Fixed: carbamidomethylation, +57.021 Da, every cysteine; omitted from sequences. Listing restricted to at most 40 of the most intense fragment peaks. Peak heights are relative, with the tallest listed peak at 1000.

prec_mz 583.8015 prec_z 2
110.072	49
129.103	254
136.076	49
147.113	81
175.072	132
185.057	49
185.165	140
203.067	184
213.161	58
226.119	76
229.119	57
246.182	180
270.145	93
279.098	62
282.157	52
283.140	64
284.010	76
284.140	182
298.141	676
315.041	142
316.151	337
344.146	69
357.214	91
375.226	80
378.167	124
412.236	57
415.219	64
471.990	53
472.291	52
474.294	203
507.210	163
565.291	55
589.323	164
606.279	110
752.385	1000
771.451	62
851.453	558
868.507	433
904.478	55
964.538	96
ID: DSLVYDVEVK
Probability: 99%
Alternative assignments: none
Calculated monoisotopic mass: 1165.5867 Da | Bonds covered: 8 of 9 | Protein's organism: Homo sapiens
Peak identities: y1+ +K = 147.113 | y2+ +V = 246.182 | y3+ +E = 375.226 | y4+ +V = 474.294 | y5+ +D = 589.323 | y6+ +Y = 752.385 | y7+ +V = 851.453 | y8+ +L = 964.538 | b2+ +DS = 203.067 | b3+ +L = 316.151 | b4+ +V = 415.219 | y1-H2O+ = 129.103 | y3-H2O+ = 357.214 | b2-H2O+ = 185.057 | b3-H2O+ = 298.141 | a2+ = 175.072 | internal-LV-CO = 185.165 | internal-LV = 213.161 | internal-VE = 229.119 | internal-YD = 279.098 | internal-DVE = 344.146 | internal-VYD = 378.167 | internal-YDVE = 507.210 | imm(Y) = 136.076

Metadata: The sample was sourced from Homo sapiens. MS/MS fragmentation: HCD.